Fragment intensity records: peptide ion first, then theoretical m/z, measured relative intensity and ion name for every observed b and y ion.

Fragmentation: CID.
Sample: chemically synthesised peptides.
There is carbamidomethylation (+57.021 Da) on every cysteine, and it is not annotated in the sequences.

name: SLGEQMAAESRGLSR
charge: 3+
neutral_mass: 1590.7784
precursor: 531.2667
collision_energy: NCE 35
peak_list:
  - [175.119, 1, "y1"]
  - [188.121, 1, "y3++"]
  - [201.123, 5, "b2"]
  - [258.145, 1, "b3"]
  - [262.151, 1, "y2"]
  - [294.682, 1, "y5++"]
  - [338.198, 1, "y6++"]
  - [375.235, 1, "y3"]
  - [387.187, 1, "b4"]
  - [402.720, 1, "y7++"]
  - [432.257, 1, "y4"]
  - [438.238, 2, "y8++"]
  - [473.757, 4, "y9++"]
  - [515.246, 1, "b5"]
  - [539.277, 4, "y10++"]
  - [580.772, 1, "b11++"]
  - [588.358, 1, "y5"]
  - [603.306, 9, "y11++"]
  - [609.283, 1, "b12++"]
  - [646.286, 1, "b6"]
  - [665.825, 1, "b13++"]
  - [667.828, 4, "y12++"]
  - [675.390, 1, "y6"]
  - [696.338, 100, "y13++"]
  - [709.341, 1, "b14++"]
  - [717.324, 1, "b7"]
  - [752.880, 1, "y14++"]
  - [788.361, 1, "b8"]
  - [804.432, 1, "y7"]
  - [875.469, 1, "y8"]
  - [917.403, 1, "b9"]
  - [1004.435, 1, "b10"]
  - [1205.606, 1, "y11"]
  - [1217.558, 1, "b12"]

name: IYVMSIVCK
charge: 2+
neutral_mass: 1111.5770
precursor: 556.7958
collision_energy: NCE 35
peak_list:
  - [260.152, 1, "y4++"]
  - [277.155, 39, "b2"]
  - [307.143, 4, "y2"]
  - [369.188, 1, "y6++"]
  - [376.223, 18, "b3"]
  - [406.212, 8, "y3"]
  - [418.722, 3, "y7++"]
  - [500.254, 1, "y8++"]
  - [507.264, 8, "b4"]
  - [519.296, 11, "y4"]
  - [594.296, 2, "b5"]
  - [606.328, 22, "y5"]
  - [707.380, 4, "b6"]
  - [737.368, 40, "y6"]
  - [806.448, 3, "b7"]
  - [836.437, 100, "y7"]
  - [966.479, 4, "b8"]
  - [999.500, 6, "y8"]

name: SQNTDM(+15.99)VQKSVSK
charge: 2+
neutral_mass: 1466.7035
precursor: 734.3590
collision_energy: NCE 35
peak_list:
  - [216.098, 14, "b2"]
  - [234.145, 21, "y2"]
  - [330.141, 9, "b3"]
  - [333.213, 11, "y3"]
  - [420.245, 47, "y4"]
  - [431.188, 8, "b4"]
  - [461.755, 2, "y8++"]
  - [519.268, 2, "y9++"]
  - [524.740, 1, "b9++"]
  - [546.215, 28, "b5"]
  - [548.340, 35, "y5"]
  - [568.256, 7, "b10++"]
  - [569.792, 5, "y10++"]
  - [626.814, 92, "y11++"]
  - [661.306, 12, "b12++"]
  - [676.399, 49, "y6"]
  - [690.843, 8, "y12++"]
  - [693.251, 100, "b6"]
  - [775.467, 25, "y7"]
  - [792.319, 10, "b7"]
  - [920.378, 15, "b8"]
  - [922.503, 49, "y8"]
  - [1037.530, 30, "y9"]
  - [1048.473, 11, "b9"]
  - [1135.505, 11, "b10"]
  - [1138.577, 29, "y10"]
  - [1234.573, 62, "b11"]
  - [1252.620, 29, "y11"]
  - [1321.605, 16, "b12"]

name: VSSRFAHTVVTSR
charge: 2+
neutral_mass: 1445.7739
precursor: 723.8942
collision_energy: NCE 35
peak_list:
  - [262.151, 7, "y2"]
  - [274.140, 2, "b3"]
  - [331.695, 1, "y6++"]
  - [363.199, 17, "y3"]
  - [393.206, 8, "b7++"]
  - [400.225, 11, "y7++"]
  - [430.241, 44, "b4"]
  - [435.743, 5, "y8++"]
  - [443.730, 48, "b8++"]
  - [462.267, 28, "y4"]
  - [493.264, 35, "b9++"]
  - [509.277, 12, "y9++"]
  - [542.799, 48, "b10++"]
  - [561.336, 33, "y5"]
  - [577.309, 19, "b5"]
  - [587.328, 8, "y10++"]
  - [593.322, 13, "b11++"]
  - [630.844, 28, "y11++"]
  - [636.838, 15, "b12++"]
  - [648.346, 30, "b6"]
  - [662.383, 74, "y6"]
  - [674.360, 44, "y12++"]
  - [785.405, 31, "b7"]
  - [799.442, 73, "y7"]
  - [870.479, 75, "y8"]
  - [886.453, 9, "b8"]
  - [985.521, 37, "b9"]
  - [1017.548, 100, "y9"]
  - [1084.590, 49, "b10"]
  - [1185.637, 7, "b11"]
  - [1260.681, 1, "y11"]
  - [1272.670, 27, "b12"]

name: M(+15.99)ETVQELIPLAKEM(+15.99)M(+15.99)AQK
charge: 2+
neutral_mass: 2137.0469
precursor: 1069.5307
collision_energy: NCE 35
peak_list:
  - [346.208, 1, "y3"]
  - [378.133, 1, "b3"]
  - [477.201, 1, "b4"]
  - [493.244, 1, "y4"]
  - [541.273, 1, "y9++"]
  - [589.799, 1, "y10++"]
  - [605.260, 1, "b5"]
  - [640.279, 2, "y5"]
  - [646.341, 1, "y11++"]
  - [685.373, 1, "b12++"]
  - [702.883, 1, "y12++"]
  - [734.303, 4, "b6"]
  - [749.895, 1, "b13++"]
  - [767.404, 2, "y13++"]
  - [769.322, 4, "y6"]
  - [823.412, 3, "b14++"]
  - [831.434, 4, "y14++"]
  - [847.387, 12, "b7"]
  - [880.968, 4, "y15++"]
  - [897.417, 11, "y7"]
  - [931.492, 10, "y16++"]
  - [932.449, 3, "b16++"]
  - [960.471, 23, "b8"]
  - [968.454, 10, "y8"]
  - [996.013, 3, "y17++"]
  - [996.478, 7, "b17++"]
  - [1057.523, 2, "b9"]
  - [1081.538, 2, "y9"]
  - [1170.608, 2, "b10"]
  - [1178.591, 100, "y10"]
  - [1241.645, 4, "b11"]
  - [1291.675, 16, "y11"]
  - [1369.740, 1, "b12"]
  - [1404.759, 8, "y12"]
  - [1498.782, 3, "b13"]
  - [1533.802, 7, "y13"]
  - [1645.818, 1, "b14"]
  - [1661.860, 2, "y14"]
  - [1760.928, 1, "y15"]
  - [1792.853, 1, "b15"]
  - [1861.976, 1, "y16"]
  - [1863.890, 1, "b16"]
  - [1991.019, 1, "y17"]

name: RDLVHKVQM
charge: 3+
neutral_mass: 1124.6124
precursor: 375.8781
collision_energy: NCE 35
peak_list:
  - [150.058, 35, "y1"]
  - [193.113, 1, "b3++"]
  - [242.648, 2, "b4++"]
  - [253.144, 1, "y4++"]
  - [272.135, 35, "b2"]
  - [278.117, 8, "y2"]
  - [311.177, 85, "b5++"]
  - [321.673, 70, "y5++"]
  - [371.207, 1, "y6++"]
  - [375.224, 1, "b6++"]
  - [385.219, 46, "b3"]
  - [424.759, 40, "b7++"]
  - [427.749, 23, "y7++"]
  - [484.288, 58, "b4"]
  - [485.263, 16, "y8++"]
  - [488.788, 100, "b8++"]
  - [505.280, 26, "y4"]
  - [621.347, 18, "b5"]
  - [642.339, 22, "y5"]
  - [741.408, 1, "y6"]
  - [749.442, 1, "b6"]
  - [848.510, 1, "b7"]

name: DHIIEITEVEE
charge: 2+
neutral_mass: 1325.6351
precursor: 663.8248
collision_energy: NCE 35
peak_list:
  - [253.093, 4, "b2"]
  - [277.103, 19, "y2"]
  - [304.656, 1, "b5++"]
  - [361.198, 1, "b6++"]
  - [366.177, 4, "b3"]
  - [376.171, 13, "y3"]
  - [411.721, 2, "b7++"]
  - [476.243, 6, "b8++"]
  - [479.261, 9, "b4"]
  - [505.214, 11, "y4"]
  - [525.777, 40, "b9++"]
  - [590.298, 63, "b10++"]
  - [606.262, 56, "y5"]
  - [606.311, 56, "y10++"]
  - [608.304, 15, "b5"]
  - [719.346, 10, "y6"]
  - [721.388, 55, "b6"]
  - [822.436, 18, "b7"]
  - [848.388, 10, "y7"]
  - [951.478, 42, "b8"]
  - [961.472, 1, "y8"]
  - [1050.547, 100, "b9"]
  - [1074.557, 1, "y9"]
  - [1179.589, 37, "b10"]